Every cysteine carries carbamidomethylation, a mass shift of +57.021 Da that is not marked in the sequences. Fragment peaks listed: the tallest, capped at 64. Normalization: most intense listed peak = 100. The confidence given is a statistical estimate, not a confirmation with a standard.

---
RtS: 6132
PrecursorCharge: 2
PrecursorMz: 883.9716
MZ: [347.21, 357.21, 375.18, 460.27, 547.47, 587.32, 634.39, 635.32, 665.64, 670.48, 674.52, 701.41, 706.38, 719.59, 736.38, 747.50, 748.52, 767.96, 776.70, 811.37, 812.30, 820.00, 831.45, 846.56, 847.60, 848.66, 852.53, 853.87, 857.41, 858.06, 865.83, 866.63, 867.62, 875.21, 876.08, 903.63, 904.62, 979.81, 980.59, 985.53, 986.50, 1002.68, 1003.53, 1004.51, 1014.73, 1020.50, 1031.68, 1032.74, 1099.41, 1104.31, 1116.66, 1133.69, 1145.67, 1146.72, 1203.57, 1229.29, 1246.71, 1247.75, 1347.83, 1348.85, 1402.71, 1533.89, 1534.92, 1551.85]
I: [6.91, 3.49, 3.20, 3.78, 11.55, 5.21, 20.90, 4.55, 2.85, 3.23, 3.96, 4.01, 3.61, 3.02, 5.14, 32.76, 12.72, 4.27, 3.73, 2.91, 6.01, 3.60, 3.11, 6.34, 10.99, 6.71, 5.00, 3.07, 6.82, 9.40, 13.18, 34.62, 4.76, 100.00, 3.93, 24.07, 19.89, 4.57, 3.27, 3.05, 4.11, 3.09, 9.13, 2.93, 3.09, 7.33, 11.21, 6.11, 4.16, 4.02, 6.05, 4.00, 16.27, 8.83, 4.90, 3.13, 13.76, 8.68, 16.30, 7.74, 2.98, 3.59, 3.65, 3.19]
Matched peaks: y3 at 347.21, y4 at 460.27, y5 at 547.47, y6 at 634.39, y7 at 747.50, y8 at 846.56, y9 at 903.63, y10 at 1031.68, y11 at 1145.67, y12 at 1246.71, y13 at 1347.83, y13++ at 674.52, y15 at 1551.85, y16++ at 820.00, b7 at 736.38, b10 at 1020.50, b11 at 1133.69, b10-NH3 at 1003.53, b11-NH3 at 1116.66, b12-NH3 at 1203.57, b14-H2O at 1402.71, p-H2O++ at 875.21, y6 M+1 at 635.32, y7 M+1 at 748.52, b10-NH3 M+1 at 1004.51, y10 M+1 at 1032.74, y11 M+1 at 1146.72, y12 M+1 at 1247.75, y13 M+1 at 1348.85
Top hit: QSGFTTNQGVLSSILSK - near certain, 99%
Modified residues: none | Chemical formula: C76H127N21O27 | Theoretical neutral mass: 1765.9210 Da | Explained intensity: 64% | Cleavages seen: 13 of 16 | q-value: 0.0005 | From protein: 8-amino-7-oxononanoate synthase 1 (kbl, O31777) | Observed mass: 1765.929 Da | Residues the ladder does not order: G3-F4, L15-K17

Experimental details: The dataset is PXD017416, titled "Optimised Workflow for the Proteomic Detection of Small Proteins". Organism: Bacillus subtilis subsp. subtilis str. 168. Digest: trypsin. Frag. method: CID. Low-resolution MS/MS; allow 0.5 m/z on fragment masses.